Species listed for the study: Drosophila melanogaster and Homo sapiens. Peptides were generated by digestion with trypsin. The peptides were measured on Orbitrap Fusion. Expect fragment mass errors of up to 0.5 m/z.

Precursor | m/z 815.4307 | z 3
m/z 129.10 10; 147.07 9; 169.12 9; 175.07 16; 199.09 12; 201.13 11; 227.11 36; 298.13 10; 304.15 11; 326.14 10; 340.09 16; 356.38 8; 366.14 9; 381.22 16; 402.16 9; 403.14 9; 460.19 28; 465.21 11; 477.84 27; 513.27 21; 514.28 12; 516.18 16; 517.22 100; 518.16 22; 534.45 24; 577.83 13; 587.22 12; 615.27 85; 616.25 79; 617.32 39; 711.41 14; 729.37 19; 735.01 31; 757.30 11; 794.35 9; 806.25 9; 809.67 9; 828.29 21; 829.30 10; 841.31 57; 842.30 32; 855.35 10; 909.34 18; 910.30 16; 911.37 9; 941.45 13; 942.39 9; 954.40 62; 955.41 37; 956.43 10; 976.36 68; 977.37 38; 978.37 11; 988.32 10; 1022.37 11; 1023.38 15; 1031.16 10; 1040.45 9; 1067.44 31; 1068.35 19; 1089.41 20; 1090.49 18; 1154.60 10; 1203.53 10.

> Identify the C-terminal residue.
R, arginine.

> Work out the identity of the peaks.
y1 +R = 175.07; y2 +E = 304.15; y3 +V = 403.14; y4 +G = 460.19; y5 +G = 517.22; y6 +V = 616.25; y7 +L = 729.37; y9 +C(+57.02)S = 976.36; y10 +L = 1089.41; y11 +N = 1203.53; b4 = 516.18; b5 +V = 615.27; b7 +PE = 841.31; b8 +L = 954.40; b8(2+) = 477.84; b9 +L = 1067.44; b9(2+) = 534.45; b10 +S = 1154.60; b10(2+) = 577.83; b13(2+) +SNL = 735.01; a1 = 129.10; a5 = 587.22; parent-H2O(3+) = 809.67; y5 isotope = 518.16; y6 isotope = 617.32; b7 isotope = 842.30; b8 isotope = 955.41; y9 isotope = 977.37; b9 isotope = 1068.35

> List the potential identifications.
RIDMVPELLSSNLC(+57.02)SLVGGVER (confidence 0.90)

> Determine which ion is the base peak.
At m/z 517.22: y5, corresponding to the last 5 residues (GGVER), charge 1+.

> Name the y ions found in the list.
y1, y2, y3, y4, y5, y6, y7, y9, y10 and y11.